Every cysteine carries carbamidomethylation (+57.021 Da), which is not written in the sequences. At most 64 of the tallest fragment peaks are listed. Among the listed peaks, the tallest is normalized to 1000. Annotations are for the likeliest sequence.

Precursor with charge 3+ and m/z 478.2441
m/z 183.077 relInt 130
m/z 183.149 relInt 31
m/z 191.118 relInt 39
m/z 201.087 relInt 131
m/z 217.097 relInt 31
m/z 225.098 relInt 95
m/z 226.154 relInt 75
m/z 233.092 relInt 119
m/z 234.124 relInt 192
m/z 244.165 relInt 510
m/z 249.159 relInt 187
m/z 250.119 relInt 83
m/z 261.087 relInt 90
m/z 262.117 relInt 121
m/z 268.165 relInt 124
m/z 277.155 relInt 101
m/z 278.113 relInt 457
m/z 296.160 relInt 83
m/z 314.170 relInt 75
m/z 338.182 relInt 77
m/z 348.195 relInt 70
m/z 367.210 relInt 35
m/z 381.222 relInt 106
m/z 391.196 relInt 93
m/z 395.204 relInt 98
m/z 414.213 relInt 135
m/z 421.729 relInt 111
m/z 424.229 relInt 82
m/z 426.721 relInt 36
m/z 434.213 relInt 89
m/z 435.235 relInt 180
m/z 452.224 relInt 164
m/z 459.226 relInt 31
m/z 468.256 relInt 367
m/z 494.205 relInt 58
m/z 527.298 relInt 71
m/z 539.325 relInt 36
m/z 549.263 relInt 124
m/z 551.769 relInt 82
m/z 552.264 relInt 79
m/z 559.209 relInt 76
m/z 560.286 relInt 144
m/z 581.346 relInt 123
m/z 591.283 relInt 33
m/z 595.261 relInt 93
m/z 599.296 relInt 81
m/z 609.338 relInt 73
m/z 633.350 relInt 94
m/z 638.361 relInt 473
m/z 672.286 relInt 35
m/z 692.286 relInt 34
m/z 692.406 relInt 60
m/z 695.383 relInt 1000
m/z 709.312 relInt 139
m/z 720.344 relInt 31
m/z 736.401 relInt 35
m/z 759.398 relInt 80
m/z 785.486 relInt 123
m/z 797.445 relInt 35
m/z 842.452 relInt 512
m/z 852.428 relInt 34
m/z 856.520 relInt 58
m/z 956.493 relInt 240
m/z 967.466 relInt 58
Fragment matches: 244.165 (y2); 381.222 (y3); 191.118 (y3²⁺); 468.256 (y4); 581.346 (y5); 638.361 (y6); 695.383 (y7); 348.195 (y7²⁺); 842.452 (y8); 421.729 (y8²⁺); 956.493 (y9); 560.286 (y10²⁺); 435.235 (y12³⁺); 201.087 (b2); 314.170 (b3); 591.283 (b5); 226.154 (y2-H2O); 551.769 (y10-NH3²⁺); 183.077 (b2-H2O); 296.160 (b3-H2O); 459.226 (b4-H2O); 225.098 (int. SH); 234.124 (int. NF-CO); 249.159 (int. IY-CO); 250.119 (int. YN-CO); 262.117 (int. NF); 277.155 (int. IY); 278.113 (int. YN); 338.182 (int. ISH); 391.196 (int. IYN); 395.204 (int. GISH)
Best candidate: EAIYNFGGISHPK
Chance of being right: 99%
Mods: none
Precursor mass error: -2.9 ppm
Explained intensity: 71%
Backbone bonds with an ion: 11 of 12
Source protein: Signal-regulatory protein beta-2 (SIRPB2, Q5JXA9)
Protein positions: 202-214
Taxon: Homo sapiens

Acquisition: Sample origin: Homo sapiens. The sample: material: exosomes (extracellular vesicles) from AML blasts; clinical group: acute myeloid leukemia; method: LC-MS/MS, Q Exactive. Protein digestion was performed with trypsin. Fragmentation was carried out by HCD.